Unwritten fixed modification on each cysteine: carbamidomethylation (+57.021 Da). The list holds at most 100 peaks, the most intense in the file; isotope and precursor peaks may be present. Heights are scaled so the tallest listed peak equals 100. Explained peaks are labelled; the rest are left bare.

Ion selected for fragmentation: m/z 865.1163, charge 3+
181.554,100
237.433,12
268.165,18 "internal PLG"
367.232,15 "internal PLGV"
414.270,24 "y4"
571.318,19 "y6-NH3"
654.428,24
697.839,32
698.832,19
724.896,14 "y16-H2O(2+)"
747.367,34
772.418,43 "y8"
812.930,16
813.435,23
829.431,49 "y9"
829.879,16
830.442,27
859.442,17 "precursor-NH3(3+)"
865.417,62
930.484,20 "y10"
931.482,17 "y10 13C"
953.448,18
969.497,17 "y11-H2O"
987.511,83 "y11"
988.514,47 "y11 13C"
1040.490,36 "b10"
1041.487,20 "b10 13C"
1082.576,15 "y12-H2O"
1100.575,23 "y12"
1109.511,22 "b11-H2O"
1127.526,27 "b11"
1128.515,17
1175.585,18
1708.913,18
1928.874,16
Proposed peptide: SPSTPQEEAISPLGVLGTGPSSSPLGK, 90%
Mods: none; Theoretical neutral mass: 2592.3283 Da; Share of listed intensity explained: 54%; Species: Mus musculus; Residues the ladder does not order: S1-I10, P12-V15, P20-S23, P24-K27

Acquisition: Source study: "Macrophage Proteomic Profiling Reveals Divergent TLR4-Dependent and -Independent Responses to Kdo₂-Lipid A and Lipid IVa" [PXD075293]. Sample origin: Mus musculus. Sample details: strain: immortalized bone-marrow-derived macrophages (iBMDM); material: cells; genotype: wild type; treatment: Pam3CSK4 priming then transfected Kdo2-lipid A (double stimulation); time: 6 h priming then 24 h transfection. Proteins were subjected to digestion with trypsin. The fragmentation method was HCD, and the measurements were made on LTQ Orbitrap Elite.